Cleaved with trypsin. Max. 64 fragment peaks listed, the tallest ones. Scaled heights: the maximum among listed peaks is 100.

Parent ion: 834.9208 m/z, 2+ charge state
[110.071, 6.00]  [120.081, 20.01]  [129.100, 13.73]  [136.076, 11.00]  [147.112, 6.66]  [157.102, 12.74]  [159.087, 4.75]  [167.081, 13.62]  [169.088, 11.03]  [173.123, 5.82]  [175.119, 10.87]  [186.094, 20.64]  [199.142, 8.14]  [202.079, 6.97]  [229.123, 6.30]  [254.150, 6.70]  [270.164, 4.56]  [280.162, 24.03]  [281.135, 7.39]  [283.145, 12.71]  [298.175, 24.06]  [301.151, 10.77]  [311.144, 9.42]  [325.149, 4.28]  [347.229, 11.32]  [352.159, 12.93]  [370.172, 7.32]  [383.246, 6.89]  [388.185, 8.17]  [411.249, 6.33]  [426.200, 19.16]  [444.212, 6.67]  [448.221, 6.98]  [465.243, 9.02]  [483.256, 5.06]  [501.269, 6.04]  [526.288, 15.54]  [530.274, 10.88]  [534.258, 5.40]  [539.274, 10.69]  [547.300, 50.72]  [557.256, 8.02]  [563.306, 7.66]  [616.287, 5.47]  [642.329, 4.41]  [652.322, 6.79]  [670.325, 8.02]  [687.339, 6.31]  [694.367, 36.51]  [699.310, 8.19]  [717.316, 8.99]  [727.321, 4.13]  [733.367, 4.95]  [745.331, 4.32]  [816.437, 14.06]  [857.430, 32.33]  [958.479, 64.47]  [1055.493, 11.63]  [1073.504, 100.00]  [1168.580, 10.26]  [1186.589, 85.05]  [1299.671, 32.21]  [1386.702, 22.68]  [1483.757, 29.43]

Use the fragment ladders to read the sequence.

The precursor ion (m/z 834.9208, charge 2+) has a neutral mass of 1667.827 Da.

The y ions, taken from the C-terminus, build up from water plus a proton (19.018):
y1 175.119: +156.101 = R
y? 547.300: +372.181 = a gap (residues unknown)
y? 694.367: +147.067 = F
y? 857.430: +163.063 = Y
y? 958.479: +101.049 = T
y? 1073.504: +115.025 = D
y? 1186.589: +113.085 = L/I
y? 1299.671: +113.082 = L/I
y? 1386.702: +87.031 = S
y? 1483.757: +97.055 = P
Last y ion to whole peptide (MH+): 185.08 = a gap that may be A + N, or G + Q (this step gives no order)

We read the b series from the N-terminus, starting from a proton (1.007):
b? 370.172: +369.165 = a gap (residues unknown)
b? 483.256: +113.084 = L/I

What the steps support is {185.08}PSLLDTYF{372.181}R; they leave the rest open. Leu and Ile weigh the same, so both are written L.

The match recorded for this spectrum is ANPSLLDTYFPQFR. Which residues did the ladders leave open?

AN accounts for the 185.08 gap (calc. 185.080).
PQF accounts for the 372.181 gap (calc. 372.180).
Peptide mass: 1667.831 Da (calculated).

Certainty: 0.99
Fragment assignments: {"120.081": "immonium F", "136.076": "immonium Y", "175.119": "y(1)", "298.175": "PSL internal", "352.159": "b(4)-H2O", "370.172": "b(4)", "465.243": "b(5)-H2O", "483.256": "b(5)", "526.288": "PSLLD internal", "530.274": "y(4)-NH3", "547.300": "y(4)", "694.367": "y(5)", "857.430": "y(6)", "958.479": "y(7)", "1055.493": "y(8)-H2O", "1073.504": "y(8)", "1168.580": "y(9)-H2O", "1186.589": "y(9)", "1299.671": "y(10)", "1386.702": "y(11)", "1483.757": "y(12)"}